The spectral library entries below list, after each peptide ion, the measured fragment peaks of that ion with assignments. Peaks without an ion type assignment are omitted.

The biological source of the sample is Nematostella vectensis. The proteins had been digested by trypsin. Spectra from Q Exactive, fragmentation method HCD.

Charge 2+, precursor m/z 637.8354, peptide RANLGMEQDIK
101.072 18 Imm-Q
102.056 16 Imm-E
104.054 4 Imm-M
129.103 81 y1-H2O
129.112 3 a1
130.087 30 y1-NH3
147.113 59 y1
171.113 5 internal LG
216.100 4 internal QD-CO
240.099 8 internal EQ-H2O
242.187 9 y2-H2O
244.094 5 internal QD
258.109 3 internal EQ
260.198 63 y2
375.226 4 y3
386.695 2 b7++
455.274 8 b4
508.236 3 b9++
512.296 8 b5
629.323 17 precursor-NH3++
632.325 3 y5
643.333 14 b6
772.378 24 b7
900.433 10 b8
998.432 12 b9-NH3
1015.465 100 b9
1128.549 17 b10
Probability: 0.99

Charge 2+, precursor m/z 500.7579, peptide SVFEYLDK
72.082 18 Imm-V
84.045 3 Imm-E-H2O
84.082 5 Imm-K-NH3
86.097 75 Imm-L/I
88.040 21 Imm-D
120.081 100 Imm-F
129.103 6 y1-H2O
130.086 1 y1-NH3
136.076 9 Imm-Y
147.113 4 y1
159.113 28 a2
187.108 6 b2
249.123 1 internal FE-CO
262.141 3 y2
277.118 2 internal FE
375.227 1 y3
538.289 2 y4
667.333 2 y5
814.396 8 y6
896.444 1 y7-NH3
Probability: 0.99

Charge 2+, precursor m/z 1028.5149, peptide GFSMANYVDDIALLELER
175.120 16 y1
215.141 19 internal LE-CO
219.081 13 internal SM
227.176 13 internal LL
243.133 15 internal LE
263.141 14 internal YV
274.119 18 b3-H2O
292.131 26 b3
417.245 17 y3
546.292 18 y4
591.230 20 b6-NH3
659.370 19 y5
753.312 15 b7-H2O
754.297 17 b7-NH3
772.460 15 y6
843.495 79 y7
956.575 18 y8
1186.636 100 y10
1285.705 93 y11
1448.766 53 y12
1562.806 58 y13
1633.843 21 y14
1634.850 23 y14 iso1
Probability: 0.99

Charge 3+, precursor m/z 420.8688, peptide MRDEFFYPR
88.040 1 Imm-D
102.056 5 Imm-E
104.053 7 Imm-M
112.088 1 Imm-R-NH3
120.081 100 Imm-F
136.076 33 Imm-Y
136.590 2 y2++
158.093 2 y1-NH3
175.120 17 y1
254.162 2 y2-H2O
255.146 7 y2-NH3
271.123 2 b2-NH3
272.172 27 y2
283.145 3 y4-NH3++
403.175 5 b3
435.237 20 y3
504.223 5 a4
532.220 20 b4
582.305 16 y4
651.292 4 a5
679.290 14 b5
729.374 2 y5
798.367 4 a6
826.356 6 b6
Probability: 0.99